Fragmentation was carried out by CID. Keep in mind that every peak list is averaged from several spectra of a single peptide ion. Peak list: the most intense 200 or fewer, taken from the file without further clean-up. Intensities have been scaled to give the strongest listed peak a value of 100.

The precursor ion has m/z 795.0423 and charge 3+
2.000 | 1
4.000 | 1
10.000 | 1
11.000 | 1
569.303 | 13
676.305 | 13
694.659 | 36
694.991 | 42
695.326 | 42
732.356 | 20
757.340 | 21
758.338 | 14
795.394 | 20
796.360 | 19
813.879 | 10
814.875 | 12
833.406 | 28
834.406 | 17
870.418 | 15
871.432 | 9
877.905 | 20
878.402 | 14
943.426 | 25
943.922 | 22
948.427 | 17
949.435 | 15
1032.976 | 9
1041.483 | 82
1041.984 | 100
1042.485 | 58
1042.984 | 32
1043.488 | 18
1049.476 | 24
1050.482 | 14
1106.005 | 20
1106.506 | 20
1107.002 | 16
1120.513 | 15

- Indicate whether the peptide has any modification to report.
  The answer is no.

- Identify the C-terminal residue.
  The residue is lysine (K).

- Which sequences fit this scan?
  TAEPVMQLYTEATDGSYIEHK
Assignment confidence: 99%
Close rivals: n/a

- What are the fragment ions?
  [(569.303, "int. PVMQL"), (694.659, "y18^3"), (694.991, "y18^3 M+1"), (695.326, "y18^3 M+2"), (732.356, "int. PVMQLY"), (757.340, "b7"), (758.338, "b7 M+1"), (813.879, "y14^2"), (833.406, "y7"), (834.406, "y7 M+1"), (877.905, "y15^2"), (878.402, "y15^2 M+1"), (943.426, "y16^2"), (943.922, "y16^2 M+1"), (948.427, "y8"), (949.435, "y8 M+1"), (1032.976, "y18-17^2"), (1041.483, "y18^2"), (1041.984, "y18^2 M+1"), (1042.485, "y18^2 M+2"), (1042.984, "y18^2 M+3"), (1049.476, "y9"), (1050.482, "y9 M+1"), (1106.005, "y19^2"), (1106.506, "y19^2 M+1"), (1107.002, "y19^2 M+2"), (1120.513, "y10")]